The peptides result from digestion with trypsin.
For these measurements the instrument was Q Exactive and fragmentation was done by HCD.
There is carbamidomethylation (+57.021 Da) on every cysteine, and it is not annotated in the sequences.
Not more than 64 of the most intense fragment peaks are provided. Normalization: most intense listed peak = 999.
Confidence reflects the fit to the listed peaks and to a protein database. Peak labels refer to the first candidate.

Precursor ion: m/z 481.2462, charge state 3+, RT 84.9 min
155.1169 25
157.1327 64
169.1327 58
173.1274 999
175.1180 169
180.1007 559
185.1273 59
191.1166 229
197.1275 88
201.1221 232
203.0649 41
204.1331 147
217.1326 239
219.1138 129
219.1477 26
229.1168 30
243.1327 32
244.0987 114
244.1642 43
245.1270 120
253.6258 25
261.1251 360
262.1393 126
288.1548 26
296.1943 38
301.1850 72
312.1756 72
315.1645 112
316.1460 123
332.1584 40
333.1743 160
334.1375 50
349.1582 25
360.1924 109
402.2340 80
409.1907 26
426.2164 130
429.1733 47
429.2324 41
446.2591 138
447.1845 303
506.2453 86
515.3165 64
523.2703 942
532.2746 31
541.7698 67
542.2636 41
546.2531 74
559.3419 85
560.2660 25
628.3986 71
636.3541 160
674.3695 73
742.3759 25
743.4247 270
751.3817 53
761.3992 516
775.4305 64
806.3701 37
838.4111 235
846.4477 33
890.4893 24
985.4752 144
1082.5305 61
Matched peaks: y1 175.1180, y2 312.1756, y3 426.2164, y4 523.2703, y4^2 262.1393, y5 636.3541, y6 751.3817, y7 838.4111, y8 985.4752, y9 1082.5305, y9^2 541.7698, b2 261.1251, b3 360.1924, b7 806.3701, y3-17 409.1907, y4-17 506.2453, y4-17^2 253.6258, b2-64 197.1275, b3-64 296.1943, b7-64 742.3759, internal-SDI 316.1460, internal-PFS 332.1584, internal-PNH 349.1582, internal-PFSD 447.1845, internal-PFSDI 560.2660
Assignment: LM[+15.9949]VPFSDIPNHR (99%)
Share of listed intensity explained: 40%
Backbone bonds with an ion: 10 of 11
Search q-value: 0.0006
Order not shown by the fragments: L1-M2